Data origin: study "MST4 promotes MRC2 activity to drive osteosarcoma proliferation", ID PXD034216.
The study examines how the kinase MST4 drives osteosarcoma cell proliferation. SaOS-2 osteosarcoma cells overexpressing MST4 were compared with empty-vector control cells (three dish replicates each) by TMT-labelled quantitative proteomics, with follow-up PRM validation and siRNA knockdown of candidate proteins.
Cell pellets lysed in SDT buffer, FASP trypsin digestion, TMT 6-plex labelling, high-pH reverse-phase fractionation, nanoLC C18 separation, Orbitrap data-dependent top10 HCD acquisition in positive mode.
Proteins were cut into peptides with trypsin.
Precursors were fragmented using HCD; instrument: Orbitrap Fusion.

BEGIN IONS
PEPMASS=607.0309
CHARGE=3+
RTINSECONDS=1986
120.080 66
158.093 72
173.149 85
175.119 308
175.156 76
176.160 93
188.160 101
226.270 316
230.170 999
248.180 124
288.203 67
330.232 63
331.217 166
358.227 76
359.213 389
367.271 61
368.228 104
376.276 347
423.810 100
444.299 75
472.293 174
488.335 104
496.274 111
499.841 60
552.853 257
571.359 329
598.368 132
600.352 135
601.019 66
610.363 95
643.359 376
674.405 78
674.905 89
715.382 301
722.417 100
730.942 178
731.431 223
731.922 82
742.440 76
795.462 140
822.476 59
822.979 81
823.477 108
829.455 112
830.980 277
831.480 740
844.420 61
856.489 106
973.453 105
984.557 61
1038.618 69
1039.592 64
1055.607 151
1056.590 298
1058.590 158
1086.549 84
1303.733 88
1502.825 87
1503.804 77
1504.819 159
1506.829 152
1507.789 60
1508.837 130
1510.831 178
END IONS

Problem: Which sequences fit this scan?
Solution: [+229.1629]-EIQDEELK[+229.1629]K[+229.1629] (almost certain, 99%)

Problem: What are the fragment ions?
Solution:
230.170 → tag ion
331.217 → a1
359.213 → b1
367.271 → y2^2
376.276 → y1
423.810 → y3^2
444.299 → a2
472.293 → b2
488.335 → y4^2
552.853 → y5^2
600.352 → b3
601.019 → prec-H2O^3
610.363 → y6^2
674.405 → y7^2
674.905 → y7^2 13C
715.382 → b4
722.417 → b8^2
730.942 → y8^2
844.420 → b5
973.453 → b6
1086.549 → b7

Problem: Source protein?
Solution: AP-5 complex subunit zeta-1 (AP5Z1, O43299), residues 15 to 23.

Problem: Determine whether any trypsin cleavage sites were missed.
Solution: 1 (after K8).

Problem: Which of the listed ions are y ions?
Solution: y1, y2, y3, y4, y5, y6, y7 and y8.

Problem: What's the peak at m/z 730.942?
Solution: Assignment for m/z 730.942: y8^2, i.e. the last 8 residues (IQDEELKK), charge 2+.